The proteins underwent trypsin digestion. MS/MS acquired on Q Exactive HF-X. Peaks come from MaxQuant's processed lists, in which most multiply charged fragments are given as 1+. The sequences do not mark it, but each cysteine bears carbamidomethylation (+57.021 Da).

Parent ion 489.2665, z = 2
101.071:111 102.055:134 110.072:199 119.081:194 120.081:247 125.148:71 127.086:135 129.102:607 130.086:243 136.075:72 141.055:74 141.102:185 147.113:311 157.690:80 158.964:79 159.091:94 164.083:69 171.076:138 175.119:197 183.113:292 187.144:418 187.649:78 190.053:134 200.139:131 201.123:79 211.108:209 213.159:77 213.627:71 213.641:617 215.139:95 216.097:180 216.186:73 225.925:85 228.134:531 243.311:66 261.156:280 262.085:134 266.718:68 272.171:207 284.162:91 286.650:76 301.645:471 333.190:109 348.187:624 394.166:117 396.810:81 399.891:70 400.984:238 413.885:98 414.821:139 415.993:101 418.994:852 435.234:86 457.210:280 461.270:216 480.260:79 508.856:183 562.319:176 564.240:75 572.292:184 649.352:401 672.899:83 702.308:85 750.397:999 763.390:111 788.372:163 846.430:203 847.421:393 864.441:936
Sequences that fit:
#1 INTSTLSNK - 0.99
Modifications: none
Formula: C40H72N12O16
Share of listed intensity explained: 43%
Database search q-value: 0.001
Specificity: one end was not made by the enzyme
Ion assignments: 129.102 = y_1-H2O, 130.086 = y_1-NH3, 147.113 = y_1, 200.139 = a_2, 211.108 = b_2-NH3, 228.134 = b_2, 261.156 = y_2, 348.187 = y_3, 461.270 = y_4, 480.260 = prec-H2O²⁺, 562.319 = y_5, 649.352 = y_6, 750.397 = y_7, 846.430 = y_8-H2O, 847.421 = y_8-NH3, 864.441 = y_8